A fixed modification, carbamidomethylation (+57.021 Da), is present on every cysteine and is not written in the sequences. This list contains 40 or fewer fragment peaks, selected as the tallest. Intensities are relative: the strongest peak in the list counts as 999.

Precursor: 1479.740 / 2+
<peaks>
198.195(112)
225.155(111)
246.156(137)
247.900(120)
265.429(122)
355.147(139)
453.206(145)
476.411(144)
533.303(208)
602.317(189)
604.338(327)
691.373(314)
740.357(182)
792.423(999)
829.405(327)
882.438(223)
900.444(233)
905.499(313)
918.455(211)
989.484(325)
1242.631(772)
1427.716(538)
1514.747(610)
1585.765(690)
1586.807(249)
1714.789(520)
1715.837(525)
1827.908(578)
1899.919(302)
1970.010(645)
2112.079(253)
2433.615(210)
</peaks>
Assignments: 246.156 is y2 +AR | 533.303 is y5 +SSL | 604.338 is y6 +A | 691.373 is y7 +S | 792.423 is y8 +T | 905.499 is y9 +L | 1242.631 is y12 +SSY | 1427.716 is y14 +NA | 1514.747 is y15 +S | 1585.765 is y16 +A | 1827.908 is y18 +LE | 1970.010 is y20 +AA | 2112.079 is y22 +AA | 918.455 is b11 | 989.484 is b12 +A | 829.405 is b10-H2O | 900.444 is b11-H2O
Putative peptide: SGTISTSAAAAAAALEASNASSYLTSASSLAR
Certainty: 90%
Chemical formula: C122H204N36O49
Calculated mass: 2957.4578 Da
Source protein: E3 ubiquitin-protein ligase UBR5 (UBR5, O95071)
Position in protein: 1755-1786
Protein's organism: Homo sapiens
Observed mass: 2957.465 Da

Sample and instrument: This sample is of Homo sapiens origin. Enzymatic digestion was performed using trypsin. Which fragmentation method? HCD.